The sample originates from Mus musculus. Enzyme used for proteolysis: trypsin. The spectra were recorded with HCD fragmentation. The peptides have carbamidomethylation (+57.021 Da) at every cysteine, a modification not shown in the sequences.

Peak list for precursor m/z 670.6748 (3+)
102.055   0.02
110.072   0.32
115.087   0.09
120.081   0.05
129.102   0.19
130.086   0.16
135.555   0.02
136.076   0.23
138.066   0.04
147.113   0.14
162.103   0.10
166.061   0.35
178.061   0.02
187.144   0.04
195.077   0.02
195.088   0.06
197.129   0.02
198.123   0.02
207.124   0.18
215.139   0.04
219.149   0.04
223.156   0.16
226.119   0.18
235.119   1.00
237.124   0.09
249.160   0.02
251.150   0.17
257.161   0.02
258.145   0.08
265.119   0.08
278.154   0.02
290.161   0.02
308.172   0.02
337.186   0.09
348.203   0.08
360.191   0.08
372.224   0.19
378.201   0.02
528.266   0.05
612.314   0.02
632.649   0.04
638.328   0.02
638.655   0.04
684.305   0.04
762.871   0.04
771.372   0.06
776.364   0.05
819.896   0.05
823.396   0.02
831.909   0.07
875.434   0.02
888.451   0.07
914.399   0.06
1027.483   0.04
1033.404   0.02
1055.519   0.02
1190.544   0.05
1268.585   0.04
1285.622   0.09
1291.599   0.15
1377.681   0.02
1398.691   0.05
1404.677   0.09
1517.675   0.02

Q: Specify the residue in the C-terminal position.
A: That is lysine (K).

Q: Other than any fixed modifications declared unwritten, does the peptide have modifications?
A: No, there is none to report.

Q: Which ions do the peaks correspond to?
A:
ion	m/z
y1	147.113
y3	372.224
y8	1055.519
y8^2	528.266
y10	1285.622
y11	1398.691
y13^2	831.909
y14^2	888.451
b2	235.119
b3	348.203
b5	612.314
b12^2	762.871
b13^2	819.896
y1-18	129.102
y1-17	130.086
y2-18	257.161
y2-17	258.145
y7-17	875.434
y10-17	1268.585
y13-17^2	823.396
a2	207.124
int. LT-28	187.144
int. LT-18	197.129
int. PQ-28	198.123
int. LT	215.139
int. HL-28	223.156
int. PQ	226.119
int. TY-28	237.124
int. HL	251.150
int. TY	265.119
int. LTY-18	360.191
int. LTY	378.201
imm. E	102.055
imm. H	110.072
imm. Y	136.076

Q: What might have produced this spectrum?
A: PHLTYLTEYRSYNPQK
Chance of being right: 0.99
Could also be: -